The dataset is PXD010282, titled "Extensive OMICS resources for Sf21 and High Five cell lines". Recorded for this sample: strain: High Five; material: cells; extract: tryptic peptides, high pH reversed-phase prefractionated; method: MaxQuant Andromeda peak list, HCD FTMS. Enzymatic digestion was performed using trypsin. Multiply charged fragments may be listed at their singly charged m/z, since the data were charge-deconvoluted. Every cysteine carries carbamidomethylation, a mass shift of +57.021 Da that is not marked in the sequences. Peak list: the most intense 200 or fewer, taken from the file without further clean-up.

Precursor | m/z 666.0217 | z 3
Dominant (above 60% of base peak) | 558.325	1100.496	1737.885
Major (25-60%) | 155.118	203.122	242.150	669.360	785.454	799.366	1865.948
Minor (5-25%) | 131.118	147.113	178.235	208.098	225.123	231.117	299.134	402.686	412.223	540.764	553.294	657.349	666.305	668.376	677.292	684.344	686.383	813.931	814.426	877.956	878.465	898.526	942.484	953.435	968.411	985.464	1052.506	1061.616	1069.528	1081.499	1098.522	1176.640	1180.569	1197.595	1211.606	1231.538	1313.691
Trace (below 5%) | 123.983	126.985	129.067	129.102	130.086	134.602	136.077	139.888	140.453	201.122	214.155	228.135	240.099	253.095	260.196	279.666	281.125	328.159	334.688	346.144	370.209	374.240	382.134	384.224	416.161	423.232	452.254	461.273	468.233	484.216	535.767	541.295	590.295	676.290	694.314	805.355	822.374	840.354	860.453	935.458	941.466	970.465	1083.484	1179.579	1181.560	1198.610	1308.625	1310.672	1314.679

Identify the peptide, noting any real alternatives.
IQQALEHDYLVQPSNIK 0.99

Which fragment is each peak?
y1 147.113; y2 260.196; y3 374.240; y4 461.273; y5 558.325; y5(2+) 279.666; y6 686.383; y7 785.454; y8 898.526; y10 1176.640; y11 1313.691; y11(2+) 657.349; y14(2+) 813.931; y15(2+) 877.956; b2 242.150; b3 370.209; b8 935.458; b8(2+) 468.233; b9 1098.522; b10 1211.606; b11 1310.672; y1-H2O 129.102; y1-NH3 130.086; y5-NH3 541.295; y6-H2O 668.376; y6-NH3 669.360; y6-H2O(2+) 334.688; y7-H2O(2+) 384.224; y15-NH3 1737.885; y16-NH3 1865.948; b2-NH3 225.123; b4-H2O 423.232; b9-NH3 1081.499; b9-H2O(2+) 540.764; a2 214.155; internal VQ 228.135; internal HD 253.095; internal PSN-H2O 281.125; internal PSN 299.134; internal QQA 328.159; internal EHD 382.134; Imm-Y 136.077; y14(2+) 13C 814.426; y15(2+) 13C 878.465

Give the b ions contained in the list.
b2, b3, b8, b9, b10 and b11.

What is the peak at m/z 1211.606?
m/z 1211.606 is due to b10, that is, the first 10 residues (IQQALEHDYL), charge 1+.